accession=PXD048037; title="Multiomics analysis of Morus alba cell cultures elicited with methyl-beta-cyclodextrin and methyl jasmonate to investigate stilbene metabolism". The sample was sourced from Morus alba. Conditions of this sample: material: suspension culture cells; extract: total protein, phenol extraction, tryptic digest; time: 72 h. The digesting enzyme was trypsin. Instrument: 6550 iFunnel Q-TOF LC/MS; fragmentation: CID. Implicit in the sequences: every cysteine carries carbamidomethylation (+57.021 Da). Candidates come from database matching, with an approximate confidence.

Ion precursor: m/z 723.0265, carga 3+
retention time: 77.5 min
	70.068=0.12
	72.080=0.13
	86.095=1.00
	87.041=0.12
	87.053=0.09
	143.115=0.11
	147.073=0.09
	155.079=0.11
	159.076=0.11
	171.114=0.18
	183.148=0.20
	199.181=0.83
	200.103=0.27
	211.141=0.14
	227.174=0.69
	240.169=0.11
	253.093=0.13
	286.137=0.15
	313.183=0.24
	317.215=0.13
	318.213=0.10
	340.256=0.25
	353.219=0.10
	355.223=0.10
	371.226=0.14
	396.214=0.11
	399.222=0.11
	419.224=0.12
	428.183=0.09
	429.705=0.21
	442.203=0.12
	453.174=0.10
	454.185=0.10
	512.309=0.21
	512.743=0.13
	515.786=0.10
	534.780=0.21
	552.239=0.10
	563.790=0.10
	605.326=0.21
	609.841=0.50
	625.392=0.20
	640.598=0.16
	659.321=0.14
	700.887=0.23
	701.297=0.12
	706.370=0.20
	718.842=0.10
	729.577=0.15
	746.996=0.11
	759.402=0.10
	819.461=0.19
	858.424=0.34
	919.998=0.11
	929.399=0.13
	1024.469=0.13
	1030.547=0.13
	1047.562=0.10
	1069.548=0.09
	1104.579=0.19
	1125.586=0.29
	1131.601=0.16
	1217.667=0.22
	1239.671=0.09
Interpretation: DHAEVEFTIGPIPVDDDIGK - 0.90
Chemical formula: C96H147N23O34
Precursor mass error: +4.4 ppm
Matched intensity: 26%
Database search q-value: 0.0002
From protein: alpha-mannosidase (L484_008682, W9R0T3)
Location: 578-597
Residues whose order the peaks leave open: D1-H2, A3-E4, E6-T8, P11-I12, P13-D17, I18-K20
Assigned peaks: imm. V 72.080, imm. L/I 86.095, b2 253.093, y3 317.215, y8++ 429.705, b4 453.174, b9-H2O++ 512.743, y10++ 534.780, b5 552.239, y8 858.424, b8 929.399, b9-H2O 1024.469, y11 1125.586